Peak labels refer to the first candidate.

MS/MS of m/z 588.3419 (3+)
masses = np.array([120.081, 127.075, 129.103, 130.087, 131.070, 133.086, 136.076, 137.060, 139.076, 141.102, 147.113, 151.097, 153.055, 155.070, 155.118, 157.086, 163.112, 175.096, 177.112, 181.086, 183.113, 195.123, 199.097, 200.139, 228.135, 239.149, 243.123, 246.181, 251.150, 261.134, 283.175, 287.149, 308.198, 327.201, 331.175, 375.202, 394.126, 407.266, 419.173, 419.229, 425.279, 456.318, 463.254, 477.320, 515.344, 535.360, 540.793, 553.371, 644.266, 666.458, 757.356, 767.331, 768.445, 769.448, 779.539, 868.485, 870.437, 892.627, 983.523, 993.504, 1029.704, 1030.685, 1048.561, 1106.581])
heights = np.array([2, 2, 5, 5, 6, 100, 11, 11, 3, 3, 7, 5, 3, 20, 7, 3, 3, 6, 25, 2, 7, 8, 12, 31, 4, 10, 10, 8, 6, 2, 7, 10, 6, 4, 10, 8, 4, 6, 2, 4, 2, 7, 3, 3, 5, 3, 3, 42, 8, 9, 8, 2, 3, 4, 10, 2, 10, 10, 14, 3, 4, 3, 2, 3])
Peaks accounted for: y1 147.113; y2 246.181; y4 456.318; y5 553.371; y6 666.458; y7 779.539; y8 892.627; y9++ 515.344; y13++ 768.445; b2 228.135; y1-H2O 129.103; y1-NH3 130.087; a2 200.139; int. LPP 308.198; int. DDY 394.126; int. PPIV 407.266; int. LHLL 477.320; immonium Y 136.076
Proposed peptide: NLDDYLHLLLPPIVK - 99%
Modifications: none
Precursor mass error: +0.5 ppm
Backbone bonds with an ion: 9 of 14
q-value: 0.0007
Source protein: Serine/threonine-protein kinase mTOR (MTOR, P42345)
Residues: 1106-1120
Precursor neutral mass: 1762.004 Da
Termini: one end was not made by the enzyme
Order not fixed by the main ion series: N1-L2, D3-L6, P12-I13

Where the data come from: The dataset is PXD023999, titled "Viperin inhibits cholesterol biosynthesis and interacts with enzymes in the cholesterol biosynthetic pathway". The sample was taken from Homo sapiens. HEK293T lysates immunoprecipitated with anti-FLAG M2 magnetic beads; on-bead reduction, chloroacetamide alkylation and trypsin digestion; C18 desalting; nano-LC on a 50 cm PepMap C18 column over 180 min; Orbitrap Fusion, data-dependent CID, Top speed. Digest: trypsin. Data were collected with HCD fragmentation on Orbitrap Fusion.